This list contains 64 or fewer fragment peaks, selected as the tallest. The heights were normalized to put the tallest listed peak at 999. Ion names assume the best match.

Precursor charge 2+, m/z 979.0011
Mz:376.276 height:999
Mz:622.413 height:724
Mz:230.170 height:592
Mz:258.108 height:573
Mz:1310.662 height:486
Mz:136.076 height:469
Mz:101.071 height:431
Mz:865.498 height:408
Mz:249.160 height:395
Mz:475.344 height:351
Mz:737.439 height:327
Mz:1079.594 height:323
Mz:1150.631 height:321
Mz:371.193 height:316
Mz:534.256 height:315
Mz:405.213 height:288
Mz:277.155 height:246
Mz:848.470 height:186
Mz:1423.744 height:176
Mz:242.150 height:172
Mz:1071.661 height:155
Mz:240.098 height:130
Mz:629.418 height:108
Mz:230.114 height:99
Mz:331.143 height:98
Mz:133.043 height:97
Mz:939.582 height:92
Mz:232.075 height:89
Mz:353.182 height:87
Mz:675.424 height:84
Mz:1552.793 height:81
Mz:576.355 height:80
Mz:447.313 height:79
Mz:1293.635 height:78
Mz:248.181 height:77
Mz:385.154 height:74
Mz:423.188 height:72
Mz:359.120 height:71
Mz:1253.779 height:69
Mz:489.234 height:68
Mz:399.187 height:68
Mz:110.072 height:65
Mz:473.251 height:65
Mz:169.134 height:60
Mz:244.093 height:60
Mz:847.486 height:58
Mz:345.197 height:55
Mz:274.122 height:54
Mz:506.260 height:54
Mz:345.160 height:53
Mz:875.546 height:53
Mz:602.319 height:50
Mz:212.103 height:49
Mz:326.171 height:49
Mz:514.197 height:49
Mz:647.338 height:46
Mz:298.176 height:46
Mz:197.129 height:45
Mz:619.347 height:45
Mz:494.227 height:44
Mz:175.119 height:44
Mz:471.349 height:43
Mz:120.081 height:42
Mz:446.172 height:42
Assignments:
m/z 376.276: y1 +K(tmt)
m/z 475.344: y2 +V
m/z 622.413: y3 +F
m/z 737.439: y4 +D
m/z 865.498: y5 +Q
m/z 1079.594: y7 +VD
m/z 1150.631: y8 +A
m/z 1310.662: y9 +C(cam)
m/z 1423.744: y10 +I
m/z 1552.793: y11 +E
m/z 277.155: b2 +YL
m/z 405.213: b3 +Q
m/z 534.256: b4 +E
m/z 647.338: b5 +I
m/z 847.486: y5-H2O
m/z 848.470: y5-NH3
m/z 1293.635: y9-NH3
m/z 249.160: a2
m/z 506.260: a4
m/z 619.347: a5
m/z 230.114: internal-QE-CO
m/z 232.075: internal-C(cam)A
m/z 240.098: internal-QE-H2O
m/z 242.150: internal-LQ
m/z 244.093: internal-DQ
m/z 258.108: internal-QE
m/z 274.122: internal-IC(cam)
m/z 331.143: internal-C(cam)AV
m/z 345.160: internal-IC(cam)A
m/z 353.182: internal-LQE-H2O
m/z 359.120: internal-DQD
m/z 371.193: internal-LQE
m/z 446.172: internal-C(cam)AVD
m/z 101.071: immonium Q
m/z 120.081: immonium F
m/z 133.043: immonium C(cam)
m/z 136.076: immonium Y
m/z 230.170: cleaved tag
Best hit: YLQEIC(cam)AVDQDFVK(tmt) [0.99]
Modified residues: carbamidomethylation on C6 and a TMT 6/10/11-plex tag on K14
Elemental formula: C85[13C]4H138N19[15N]O27S
Theoretical neutral mass: 1955.9866 Da
Mass error: +0.6 ppm
Matched intensity: 84%
Backbone bonds with an ion: 11 of 13
Protein match: Elongation factor Ts (tsf, P64054)
Position in protein: 235-248
Organism: Staphylococcus aureus
Observed mass: 1955.988 Da

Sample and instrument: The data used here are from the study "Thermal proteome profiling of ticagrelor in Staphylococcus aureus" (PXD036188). The sample comes from Staphylococcus aureus. Conditions of this sample: tmt mix: ticagrelor doses and temperatures (2D thermal proteome profiling). enzyme=trypsin. Instrument = Q Exactive.